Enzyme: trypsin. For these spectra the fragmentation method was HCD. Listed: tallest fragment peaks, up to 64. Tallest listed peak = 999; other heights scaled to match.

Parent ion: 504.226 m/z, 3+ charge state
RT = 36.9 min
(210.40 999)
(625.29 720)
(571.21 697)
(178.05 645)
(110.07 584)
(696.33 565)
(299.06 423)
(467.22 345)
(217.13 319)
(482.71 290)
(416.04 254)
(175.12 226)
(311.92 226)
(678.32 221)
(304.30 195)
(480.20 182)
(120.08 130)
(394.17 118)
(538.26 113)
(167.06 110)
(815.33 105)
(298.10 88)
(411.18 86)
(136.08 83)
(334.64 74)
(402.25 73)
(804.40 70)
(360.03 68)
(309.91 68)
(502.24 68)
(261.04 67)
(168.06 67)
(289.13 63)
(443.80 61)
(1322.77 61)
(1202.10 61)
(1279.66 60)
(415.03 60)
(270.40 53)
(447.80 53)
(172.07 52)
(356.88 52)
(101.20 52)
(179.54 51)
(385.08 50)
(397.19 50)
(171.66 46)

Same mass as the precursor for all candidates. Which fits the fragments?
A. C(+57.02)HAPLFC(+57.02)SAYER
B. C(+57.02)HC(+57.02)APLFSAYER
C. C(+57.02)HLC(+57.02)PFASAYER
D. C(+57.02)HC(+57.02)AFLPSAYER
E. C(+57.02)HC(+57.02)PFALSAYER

Candidate C. The number of matched b and y ions is 5 for A, 5 for B, 10 for C, 5 for D and 5 for E.

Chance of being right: 99%
Peak annotations: 175.12 = y1; 467.22 = y3; 538.26 = y4; 625.29 = y5; 696.33 = y6; 298.10 = b2; 411.18 = b3; 571.21 = b4; 334.64 = b5++; 815.33 = b6; 678.32 = y6-H2O; 110.07 = imm H; 120.08 = imm F; 136.08 = imm Y